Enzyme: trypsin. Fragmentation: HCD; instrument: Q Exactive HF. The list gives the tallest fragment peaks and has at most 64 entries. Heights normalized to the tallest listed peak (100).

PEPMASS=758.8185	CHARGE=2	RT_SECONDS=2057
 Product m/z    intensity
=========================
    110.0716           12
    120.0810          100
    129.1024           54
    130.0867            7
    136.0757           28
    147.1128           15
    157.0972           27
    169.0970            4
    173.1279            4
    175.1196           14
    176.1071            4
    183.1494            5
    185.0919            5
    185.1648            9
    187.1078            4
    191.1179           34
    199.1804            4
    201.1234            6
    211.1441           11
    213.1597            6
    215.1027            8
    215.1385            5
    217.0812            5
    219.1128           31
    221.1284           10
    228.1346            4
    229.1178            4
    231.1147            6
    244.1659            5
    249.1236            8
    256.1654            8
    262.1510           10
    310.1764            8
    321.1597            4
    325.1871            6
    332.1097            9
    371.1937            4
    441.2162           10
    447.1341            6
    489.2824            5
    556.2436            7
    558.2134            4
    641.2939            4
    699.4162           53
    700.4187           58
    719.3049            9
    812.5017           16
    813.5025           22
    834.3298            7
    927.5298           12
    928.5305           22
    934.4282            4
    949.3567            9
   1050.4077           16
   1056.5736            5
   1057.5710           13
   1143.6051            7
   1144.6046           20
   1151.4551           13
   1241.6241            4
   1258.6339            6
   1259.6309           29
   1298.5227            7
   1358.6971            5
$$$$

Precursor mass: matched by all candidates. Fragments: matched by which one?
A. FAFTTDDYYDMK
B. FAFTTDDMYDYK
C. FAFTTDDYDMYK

Option C.

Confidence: firm
Peak identities:
mz,ion
120.0810,immonium F
129.1024,y1-18
130.0867,y1-17
136.0757,immonium Y
147.1128,y1
191.1179,a2
219.1128,b2
310.1764,y2
332.1097,TDD internal
441.2162,y3
556.2436,y4
719.3049,y5
834.3298,y6
949.3567,y7
1050.4077,y8
1151.4551,y9
1298.5227,y10